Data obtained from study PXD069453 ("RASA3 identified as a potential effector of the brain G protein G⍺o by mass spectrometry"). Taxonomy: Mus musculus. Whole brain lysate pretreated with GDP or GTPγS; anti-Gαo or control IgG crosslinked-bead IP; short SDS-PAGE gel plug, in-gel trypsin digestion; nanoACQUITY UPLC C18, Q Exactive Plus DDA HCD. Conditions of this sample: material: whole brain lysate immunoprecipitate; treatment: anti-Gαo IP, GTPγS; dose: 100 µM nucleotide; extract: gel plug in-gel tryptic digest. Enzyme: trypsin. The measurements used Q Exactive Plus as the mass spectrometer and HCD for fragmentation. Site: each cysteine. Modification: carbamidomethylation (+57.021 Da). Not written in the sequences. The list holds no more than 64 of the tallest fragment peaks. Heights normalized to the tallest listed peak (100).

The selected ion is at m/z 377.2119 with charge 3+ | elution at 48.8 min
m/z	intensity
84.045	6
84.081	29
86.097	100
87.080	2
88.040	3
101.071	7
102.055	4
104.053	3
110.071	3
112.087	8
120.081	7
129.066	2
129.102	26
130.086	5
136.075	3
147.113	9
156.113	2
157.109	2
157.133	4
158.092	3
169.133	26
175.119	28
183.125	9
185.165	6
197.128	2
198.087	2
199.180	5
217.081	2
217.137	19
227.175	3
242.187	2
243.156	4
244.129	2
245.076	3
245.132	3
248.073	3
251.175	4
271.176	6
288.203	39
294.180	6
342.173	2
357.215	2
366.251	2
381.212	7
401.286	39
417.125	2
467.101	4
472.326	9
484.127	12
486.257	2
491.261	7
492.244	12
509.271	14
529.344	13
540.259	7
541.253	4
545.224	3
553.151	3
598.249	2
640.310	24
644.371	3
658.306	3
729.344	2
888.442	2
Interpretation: LKDEN[+0.9840]GALIR
Probability: 98%
Not ruled out: -
PTMs: deamidation on N5
Formula: C48H84N14O17
Precursor mass error: -0.0 ppm
Matched intensity: 57%
Bond coverage: 8 of 9
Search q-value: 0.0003
Order not fixed by the main ion series: L1-K2
Ions assigned: 175.119: y1, 288.203: y2, 401.286: y3, 472.326: y4, 529.344: y5, 644.371: y6, 888.442: y8, 242.187: b2, 357.215: b3, 486.257: b4, 658.306: b6, 729.344: b7, 157.109: y1-H2O, 158.092: y1-NH3, 271.176: y2-NH3, 101.071: internal GA-CO, 129.066: internal GA, 199.180: internal LI-CO, 217.081: internal DE-CO, 227.175: internal LI, 244.129: internal KD, 245.076: internal DE, 417.125: internal DEN[+0.9840]G, 84.045: imm E-H2O, 84.081: imm K-NH3, 86.097: imm L/I, 88.040: imm D, 102.055: imm E, 112.087: imm R-NH3